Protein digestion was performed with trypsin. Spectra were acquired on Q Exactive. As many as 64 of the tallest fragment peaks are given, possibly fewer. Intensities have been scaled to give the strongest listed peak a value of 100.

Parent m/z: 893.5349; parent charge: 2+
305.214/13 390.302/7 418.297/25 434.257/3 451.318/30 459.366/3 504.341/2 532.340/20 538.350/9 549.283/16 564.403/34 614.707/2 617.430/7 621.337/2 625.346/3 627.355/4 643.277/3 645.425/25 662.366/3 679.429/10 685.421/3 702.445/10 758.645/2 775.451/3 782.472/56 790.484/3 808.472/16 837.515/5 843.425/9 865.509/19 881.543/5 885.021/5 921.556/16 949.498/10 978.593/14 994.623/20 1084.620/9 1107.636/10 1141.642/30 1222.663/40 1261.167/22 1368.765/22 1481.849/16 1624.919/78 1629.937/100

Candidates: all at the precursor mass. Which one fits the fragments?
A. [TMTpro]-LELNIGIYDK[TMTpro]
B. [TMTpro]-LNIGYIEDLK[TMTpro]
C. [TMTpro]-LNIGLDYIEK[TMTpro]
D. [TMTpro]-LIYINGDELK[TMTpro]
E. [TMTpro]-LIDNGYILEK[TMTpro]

B; [TMTpro]-LNIGYIEDLK[TMTpro]. Number of matched b and y ions: 3 for A, 16 for B, 8 for C, 9 for D and 3 for E.

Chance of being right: 0.99
What each peak is: 305.21 is intact tag | 390.30 is a1 | 418.30 is b1 | 451.32 is y1 | 504.34 is a2 | 532.34 is b2 | 564.40 is y2 | 617.43 is a3 | 645.43 is b3 | 679.43 is y3 | 685.42 is b4-NH3 | 702.45 is b4 | 808.47 is y4 | 837.52 is a5 | 865.51 is b5 | 885.02 is precursor-NH3(2+) | 921.56 is y5 | 978.59 is b6 | 1084.62 is y6 | 1107.64 is b7 | 1141.64 is y7 | 1222.66 is b8 | 1368.77 is y9